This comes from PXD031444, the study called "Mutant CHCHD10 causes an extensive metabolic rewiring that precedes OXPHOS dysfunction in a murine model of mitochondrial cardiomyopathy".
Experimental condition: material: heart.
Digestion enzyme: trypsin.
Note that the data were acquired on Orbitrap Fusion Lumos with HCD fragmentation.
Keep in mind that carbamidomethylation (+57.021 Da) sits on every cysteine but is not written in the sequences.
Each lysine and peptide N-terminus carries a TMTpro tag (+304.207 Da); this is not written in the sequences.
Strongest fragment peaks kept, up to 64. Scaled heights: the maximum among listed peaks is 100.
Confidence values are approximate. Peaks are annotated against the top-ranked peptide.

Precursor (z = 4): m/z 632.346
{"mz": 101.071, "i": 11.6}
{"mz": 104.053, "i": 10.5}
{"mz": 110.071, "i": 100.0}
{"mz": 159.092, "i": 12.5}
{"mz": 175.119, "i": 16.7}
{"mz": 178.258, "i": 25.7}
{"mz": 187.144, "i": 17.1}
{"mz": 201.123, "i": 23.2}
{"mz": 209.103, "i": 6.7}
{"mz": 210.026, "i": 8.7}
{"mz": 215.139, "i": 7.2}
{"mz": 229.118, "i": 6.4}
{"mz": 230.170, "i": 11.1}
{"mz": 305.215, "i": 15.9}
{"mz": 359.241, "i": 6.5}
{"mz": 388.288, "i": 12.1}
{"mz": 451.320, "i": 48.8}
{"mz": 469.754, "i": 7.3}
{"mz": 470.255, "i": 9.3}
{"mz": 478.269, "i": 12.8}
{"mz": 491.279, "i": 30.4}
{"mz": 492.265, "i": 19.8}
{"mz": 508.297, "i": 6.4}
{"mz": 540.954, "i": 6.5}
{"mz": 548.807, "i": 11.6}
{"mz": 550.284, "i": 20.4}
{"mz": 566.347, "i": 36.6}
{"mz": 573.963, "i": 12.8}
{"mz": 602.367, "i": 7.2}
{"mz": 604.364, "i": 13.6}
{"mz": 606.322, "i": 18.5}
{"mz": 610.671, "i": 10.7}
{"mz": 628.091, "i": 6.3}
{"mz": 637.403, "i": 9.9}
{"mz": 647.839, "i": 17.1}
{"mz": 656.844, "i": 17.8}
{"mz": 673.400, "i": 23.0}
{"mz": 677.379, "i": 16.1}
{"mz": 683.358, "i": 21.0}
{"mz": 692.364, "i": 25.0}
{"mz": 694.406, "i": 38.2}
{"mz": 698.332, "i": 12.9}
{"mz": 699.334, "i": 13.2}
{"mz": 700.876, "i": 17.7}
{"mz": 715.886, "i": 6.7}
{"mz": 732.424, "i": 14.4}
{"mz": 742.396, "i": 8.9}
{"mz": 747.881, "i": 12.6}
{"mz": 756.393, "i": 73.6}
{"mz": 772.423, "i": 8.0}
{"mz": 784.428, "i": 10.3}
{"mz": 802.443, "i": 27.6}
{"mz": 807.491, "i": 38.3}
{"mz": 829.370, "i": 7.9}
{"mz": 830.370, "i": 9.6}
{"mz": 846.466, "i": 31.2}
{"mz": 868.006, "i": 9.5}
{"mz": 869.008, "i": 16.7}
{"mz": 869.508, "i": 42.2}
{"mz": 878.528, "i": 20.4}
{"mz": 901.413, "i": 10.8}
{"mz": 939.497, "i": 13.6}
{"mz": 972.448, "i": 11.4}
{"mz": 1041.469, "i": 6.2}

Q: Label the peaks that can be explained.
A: 451.32 y1 +K | 566.35 y2 +D | 694.41 y3 +Q | 807.49 y4 +L | 878.53 y5 +A | 508.30 y6++ +H | 715.89 y10++ | 772.42 y11++ +L | 491.28 b2 +AD | 604.36 b3 +L | 732.42 b4 +Q | 846.47 b5 +N | 492.27 b6++ +H | 548.81 b7++ +L | 606.32 b8++ +D | 656.84 b9++ +T | 692.36 b10++ +A | 756.39 b11++ +Q | 550.28 b12+++ +H | 573.96 b13+++ +A | 677.38 y3-NH3 | 647.84 b9-H2O++ | 683.36 b10-H2O++ | 747.88 b11-NH3++ | 628.09 prec-NH3++++ | 201.12 internal DL-CO | 209.10 internal HA | 229.12 internal DL | 101.07 immonium Q | 110.07 immonium H | 305.22 intact tag

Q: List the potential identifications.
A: ADLQNHLDTAQHALQDK, probability 99%

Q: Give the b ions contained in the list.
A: b2, b3, b4, b5, b6, b7, b8, b9, b10, b11, b12 and b13.

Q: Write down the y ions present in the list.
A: y1, y2, y3, y4, y5, y6, y10 and y11.

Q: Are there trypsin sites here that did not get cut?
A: None present.

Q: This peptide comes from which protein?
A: Early endosome antigen 1 (Eea1, Q8BL66), residues 663 to 679.